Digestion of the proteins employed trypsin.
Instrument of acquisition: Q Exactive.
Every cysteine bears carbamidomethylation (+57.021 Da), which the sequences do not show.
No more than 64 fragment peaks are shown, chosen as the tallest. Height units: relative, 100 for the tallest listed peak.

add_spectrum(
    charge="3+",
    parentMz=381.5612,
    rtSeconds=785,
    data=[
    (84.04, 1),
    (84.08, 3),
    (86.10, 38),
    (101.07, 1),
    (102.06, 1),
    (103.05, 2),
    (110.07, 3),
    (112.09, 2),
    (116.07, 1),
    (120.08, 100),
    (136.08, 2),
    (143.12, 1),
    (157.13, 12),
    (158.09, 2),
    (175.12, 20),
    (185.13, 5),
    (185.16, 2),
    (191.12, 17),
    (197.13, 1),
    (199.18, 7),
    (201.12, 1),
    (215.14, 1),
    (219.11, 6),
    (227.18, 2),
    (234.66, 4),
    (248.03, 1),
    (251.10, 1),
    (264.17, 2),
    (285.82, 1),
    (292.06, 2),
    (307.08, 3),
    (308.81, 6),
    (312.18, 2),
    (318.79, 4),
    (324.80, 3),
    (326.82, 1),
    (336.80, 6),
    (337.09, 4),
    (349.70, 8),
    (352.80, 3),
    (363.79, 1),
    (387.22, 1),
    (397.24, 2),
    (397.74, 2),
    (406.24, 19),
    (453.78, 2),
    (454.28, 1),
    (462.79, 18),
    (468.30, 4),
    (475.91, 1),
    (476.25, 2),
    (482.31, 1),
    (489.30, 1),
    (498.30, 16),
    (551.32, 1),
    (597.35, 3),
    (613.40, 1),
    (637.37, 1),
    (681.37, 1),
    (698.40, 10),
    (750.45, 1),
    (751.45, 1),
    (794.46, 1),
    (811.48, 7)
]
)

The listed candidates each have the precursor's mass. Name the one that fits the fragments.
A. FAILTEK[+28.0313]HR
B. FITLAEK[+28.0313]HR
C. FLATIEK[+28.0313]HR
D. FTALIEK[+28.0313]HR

Answer: A

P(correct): 0.90
Explained peaks:
imm. F: 120.08
imm. L/I: 86.10
y1: 175.12
y6++: 406.24
y7++: 462.79
a2: 191.12
y8++: 498.30
int(AI-CO): 157.13
y5: 698.40
y5++: 349.70
y6: 811.48
int(IL-CO): 199.18
b2: 219.11
int(AI): 185.13
y3++: 234.66
y3: 468.30
imm. H: 110.07
y4: 597.35
imm. R-NH3: 112.09
y2: 312.18
y6-H2O++: 397.24
int(IL): 227.18
y1-NH3: 158.09
y7-H2O++: 453.78
int(LT): 215.14
y5-NH3: 681.37
imm. E: 102.06
y8-H2O++: 489.30
int(TEK[+28.0313]): 387.22
imm. E-H2O: 84.04
int(LT-H2O): 197.13